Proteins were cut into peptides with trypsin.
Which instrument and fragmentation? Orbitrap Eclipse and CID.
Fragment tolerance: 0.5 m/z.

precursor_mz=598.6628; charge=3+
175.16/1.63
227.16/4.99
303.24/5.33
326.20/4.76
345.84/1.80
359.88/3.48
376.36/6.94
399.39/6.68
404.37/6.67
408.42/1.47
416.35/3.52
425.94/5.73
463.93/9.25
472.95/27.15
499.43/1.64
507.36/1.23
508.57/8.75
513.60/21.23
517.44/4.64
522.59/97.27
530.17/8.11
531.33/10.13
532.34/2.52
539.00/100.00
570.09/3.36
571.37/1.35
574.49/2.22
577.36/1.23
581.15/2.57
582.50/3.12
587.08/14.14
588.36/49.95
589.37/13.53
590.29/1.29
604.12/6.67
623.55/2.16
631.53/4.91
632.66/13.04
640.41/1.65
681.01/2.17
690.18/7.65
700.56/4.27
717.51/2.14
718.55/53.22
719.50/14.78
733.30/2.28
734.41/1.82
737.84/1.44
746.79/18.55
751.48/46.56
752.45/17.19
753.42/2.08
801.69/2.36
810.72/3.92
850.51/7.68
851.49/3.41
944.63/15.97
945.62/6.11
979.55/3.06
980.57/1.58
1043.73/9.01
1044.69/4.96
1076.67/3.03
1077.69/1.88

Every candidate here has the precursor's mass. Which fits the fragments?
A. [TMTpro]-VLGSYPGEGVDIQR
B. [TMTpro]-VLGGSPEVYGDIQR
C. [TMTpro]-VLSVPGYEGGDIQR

Option B.

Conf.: 0.99
Fragment assignments: 175.16 is y1 | 303.24 is y2 | 404.37 is b1 | 416.35 is y3 | 425.94 is y7^2 | 463.93 is b7-H2O^2 | 472.95 is b7^2 | 513.60 is b8-H2O^2 | 517.44 is b2 | 522.59 is b8^2 | 530.17 is y9-H2O^2 or y9-NH3^2 | 531.33 is y4 | 532.34 is y4+i | 539.00 is y9^2 | 574.49 is b3 | 582.50 is y10^2 | 588.36 is y5 | 589.37 is y5+i | 604.12 is b9^2 | 623.55 is b10-H2O^2 | 631.53 is b4 | 632.66 is b10^2 | 681.01 is b11-H2O^2 | 690.18 is b11^2 | 700.56 is b5-H2O | 718.55 is b5 | 719.50 is b5+i | 746.79 is b12^2 | 751.48 is y6 | 752.45 is y6+i | 801.69 is b13-H2O^2 | 810.72 is b13^2 | 850.51 is y7 | 851.49 is y7+i | 944.63 is b7 | 945.62 is b7+i | 979.55 is y8 | 980.57 is y8+i | 1043.73 is b8 | 1044.69 is b8+i | 1076.67 is y9 | 1077.69 is y9+i